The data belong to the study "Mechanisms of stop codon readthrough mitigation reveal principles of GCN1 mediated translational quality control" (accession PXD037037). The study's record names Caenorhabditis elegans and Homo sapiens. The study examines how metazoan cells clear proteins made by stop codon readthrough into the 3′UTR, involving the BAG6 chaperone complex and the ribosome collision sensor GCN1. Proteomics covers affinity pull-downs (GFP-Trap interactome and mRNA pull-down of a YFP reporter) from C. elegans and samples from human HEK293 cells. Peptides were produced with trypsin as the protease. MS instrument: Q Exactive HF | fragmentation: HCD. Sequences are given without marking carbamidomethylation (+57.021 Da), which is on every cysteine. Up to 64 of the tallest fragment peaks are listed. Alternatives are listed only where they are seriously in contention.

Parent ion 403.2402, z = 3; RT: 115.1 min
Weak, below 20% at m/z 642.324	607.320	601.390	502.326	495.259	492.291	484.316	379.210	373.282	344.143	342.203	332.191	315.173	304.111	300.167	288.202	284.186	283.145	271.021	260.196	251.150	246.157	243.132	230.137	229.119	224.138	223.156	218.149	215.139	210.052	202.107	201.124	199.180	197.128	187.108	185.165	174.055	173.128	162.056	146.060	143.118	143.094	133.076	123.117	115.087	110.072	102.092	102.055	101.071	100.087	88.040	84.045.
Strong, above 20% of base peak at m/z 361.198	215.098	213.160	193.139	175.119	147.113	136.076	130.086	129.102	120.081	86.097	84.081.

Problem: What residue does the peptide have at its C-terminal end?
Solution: K, lysine.

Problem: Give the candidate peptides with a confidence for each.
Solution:
- HLQIDVELLK | confident, 99%

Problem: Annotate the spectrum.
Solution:
mz,ion
147.113,y1
260.196,y2
373.282,y3
502.326,y4
601.390,y5
251.150,b2
379.210,b3
492.291,b4
607.320,b5
129.102,y1-H2O
130.086,y1-NH3
484.316,y4-H2O
361.198,b3-H2O
223.156,a2
342.203,int. VEL
344.143,int. DVE
84.045,immonium E-H2O
84.081,immonium K-NH3
86.097,immonium L/I
88.040,immonium D
101.071,immonium Q
102.055,immonium E
110.072,immonium H